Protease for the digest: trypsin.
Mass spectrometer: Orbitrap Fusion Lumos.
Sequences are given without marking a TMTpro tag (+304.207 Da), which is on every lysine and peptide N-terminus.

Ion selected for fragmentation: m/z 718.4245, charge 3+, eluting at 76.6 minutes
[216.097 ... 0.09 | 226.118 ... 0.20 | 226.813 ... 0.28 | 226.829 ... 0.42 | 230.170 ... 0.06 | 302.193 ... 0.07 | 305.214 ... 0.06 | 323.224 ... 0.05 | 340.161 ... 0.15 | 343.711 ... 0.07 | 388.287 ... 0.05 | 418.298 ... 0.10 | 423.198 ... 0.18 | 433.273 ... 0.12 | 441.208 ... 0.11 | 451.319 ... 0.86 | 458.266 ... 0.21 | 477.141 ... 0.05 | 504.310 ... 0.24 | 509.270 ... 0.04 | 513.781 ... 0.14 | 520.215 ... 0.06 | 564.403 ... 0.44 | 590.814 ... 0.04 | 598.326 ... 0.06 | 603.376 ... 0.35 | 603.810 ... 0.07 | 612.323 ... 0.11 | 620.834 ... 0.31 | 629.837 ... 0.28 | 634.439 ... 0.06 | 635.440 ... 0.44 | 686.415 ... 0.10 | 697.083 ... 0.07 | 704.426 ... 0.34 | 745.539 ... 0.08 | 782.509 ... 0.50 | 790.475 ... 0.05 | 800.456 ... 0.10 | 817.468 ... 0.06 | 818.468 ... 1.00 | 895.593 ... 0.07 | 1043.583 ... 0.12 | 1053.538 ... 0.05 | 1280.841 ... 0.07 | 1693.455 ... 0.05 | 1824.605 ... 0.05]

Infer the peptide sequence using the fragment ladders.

Precursor m/z 718.4245, charge 3+, neutral mass 2152.252 Da.

With water plus a proton (19.018) as the starting point, the y ladder from the C-terminus reads:
y1 451.319: +432.301 = K(+304.21)
y2 564.403: +113.084 = L/I
y3 635.440: +71.037 = A
y4 782.509: +147.069 = F
y5 895.593: +113.084 = L/I
Final y -> MH+: 1257.67 = a gap of unknown composition

b fragments, read from the N-terminus, starting with one proton (1.007):
b1 433.273: +432.266 = Q with the terminal +304.21
b2 504.310: +71.037 = A
b3 603.376: +99.066 = V
b4 704.426: +101.050 = T
b5 818.468: +114.042 = N
b7 1043.583: +225.115 = possibly P + Q (order not shown)

Between the cleavages of b 1043.583 and y 895.593, by the precursor mass: 215.09 = possibly N + T, or Q + S (order not shown)

Putting the steps together: QAVTN<225.115><215.09>LFALK. This is not a full sequence. Any L could be I.

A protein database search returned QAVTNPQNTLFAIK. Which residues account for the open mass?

- PQ: calculated 225.111, observed 225.115
- NT: calculated 215.091, observed 215.09
Whole peptide: calculated 2152.250 Da, measured 2152.252.

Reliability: high
Assignments:
ion	m/z
int TN	216.097
int PQ	226.118
intact tag	305.214
int NPQ	340.161
b1	433.273
int TNPQ	441.208
y1	451.319
b2	504.310
y2	564.403
b3	603.376
y3	635.440
b4-H2O	686.415
b4	704.426
y4	782.509
a5	790.475
b5-H2O	800.456
b5	818.468
y5	895.593
b7	1043.583